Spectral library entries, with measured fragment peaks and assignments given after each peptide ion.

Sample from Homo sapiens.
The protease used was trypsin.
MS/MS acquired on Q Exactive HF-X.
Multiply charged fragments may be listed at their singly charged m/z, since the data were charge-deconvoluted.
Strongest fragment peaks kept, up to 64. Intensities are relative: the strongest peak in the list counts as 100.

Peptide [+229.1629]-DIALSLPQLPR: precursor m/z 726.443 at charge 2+
#1 101.071; 5 imm Q
#2 102.055; 7
#3 110.071; 41
#4 112.087; 5 imm R-NH3
#5 115.087; 8
#6 120.081; 32
#7 136.076; 17
#8 157.133; 4
#9 158.092; 11 y1-NH3+
#10 159.092; 7
#11 171.113; 4
#12 173.149; 6
#13 175.119; 29 y1+
#14 176.160; 4
#15 181.097; 4
#16 186.153; 4
#17 188.160; 6
#18 199.108; 4
#19 215.066; 6
#20 226.119; 19
#21 229.129; 7
#22 230.170; 73 whole tag
#23 246.156; 77
#24 248.180; 72
#25 255.145; 14 y2-NH3+
#26 262.119; 7
#27 272.172; 10 y2+
#28 273.212; 9
#29 301.243; 5
#30 329.240; 9
#31 330.093; 9
#32 339.202; 9 internal LPQ
#33 345.156; 6
#34 345.197; 40 b1+
#35 361.183; 4
#36 376.275; 32
#37 402.178; 12
#38 430.286; 8 a2+
#39 458.281; 9 b2+
#40 473.329; 4
#41 477.324; 11
#42 489.360; 6
#43 505.319; 5
#44 523.344; 4
#45 529.319; 14 b3+
#46 610.367; 10 y5+
#47 642.403; 10 b4+
#48 673.445; 8
#49 674.447; 18
#50 707.356; 16
#51 711.424; 9 b5-H2O+
#52 729.434; 19 b5+
#53 810.483; 9 y7+
#54 824.508; 10 b6-H2O+
#55 842.520; 16 b6+
#56 844.414; 11
#57 923.567; 5 y8+
#58 994.603; 11 y9+
#59 1107.690; 16 y10+
#60 1293.751; 10
#61 1295.755; 42
#62 1451.878; 100 p+
#63 1531.838; 7
#64 1931.986; 5
P(correct): 0.99